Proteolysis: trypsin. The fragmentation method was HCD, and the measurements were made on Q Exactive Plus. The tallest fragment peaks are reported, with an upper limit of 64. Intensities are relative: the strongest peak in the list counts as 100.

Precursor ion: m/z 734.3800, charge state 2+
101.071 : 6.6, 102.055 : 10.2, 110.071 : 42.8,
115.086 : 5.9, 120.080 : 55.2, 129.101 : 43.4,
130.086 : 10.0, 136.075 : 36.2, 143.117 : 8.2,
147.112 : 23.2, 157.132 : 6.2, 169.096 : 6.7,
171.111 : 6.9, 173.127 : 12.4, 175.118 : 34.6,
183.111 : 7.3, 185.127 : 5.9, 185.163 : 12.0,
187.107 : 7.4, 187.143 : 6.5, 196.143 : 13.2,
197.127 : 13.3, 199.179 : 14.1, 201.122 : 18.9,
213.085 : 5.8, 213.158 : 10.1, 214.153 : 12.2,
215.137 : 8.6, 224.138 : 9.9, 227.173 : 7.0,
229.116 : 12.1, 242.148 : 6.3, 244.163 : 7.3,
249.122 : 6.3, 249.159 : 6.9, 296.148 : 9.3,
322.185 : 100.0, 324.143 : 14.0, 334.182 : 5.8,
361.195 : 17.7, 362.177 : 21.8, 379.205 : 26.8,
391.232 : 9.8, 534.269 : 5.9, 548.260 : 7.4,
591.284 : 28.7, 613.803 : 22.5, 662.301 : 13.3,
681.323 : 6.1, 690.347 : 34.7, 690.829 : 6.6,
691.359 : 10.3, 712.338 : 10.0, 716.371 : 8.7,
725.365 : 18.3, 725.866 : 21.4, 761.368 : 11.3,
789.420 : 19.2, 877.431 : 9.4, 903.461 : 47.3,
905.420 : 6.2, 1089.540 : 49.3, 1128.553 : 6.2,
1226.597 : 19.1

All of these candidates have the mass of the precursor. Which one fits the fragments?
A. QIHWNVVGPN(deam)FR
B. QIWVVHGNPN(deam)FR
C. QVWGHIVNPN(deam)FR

A.

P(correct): 0.99
Ions assigned: 101.071 (a1); 110.071 (Imm-H); 120.080 (Imm-F); 175.118 (y1); 213.085 (int(PN(deam))); 214.153 (a2); 224.138 (b2-H2O); 242.148 (b2); 296.148 (int(HW-CO)); 322.185 (y2); 324.143 (int(HW)); 361.195 (b3-H2O); 362.177 (b3-NH3); 379.205 (b3); 534.269 (y4); 548.260 (b4-NH3); 591.284 (y5); 613.803 (y10(2+)); 662.301 (b5-NH3); 690.347 (y6); 725.365 (p-H2O(2+)); 725.866 (p-NH3(2+)); 761.368 (b6-NH3); 789.420 (y7); 903.461 (y8); 1089.540 (y9); 1128.553 (b10-H2O); 1226.597 (y10)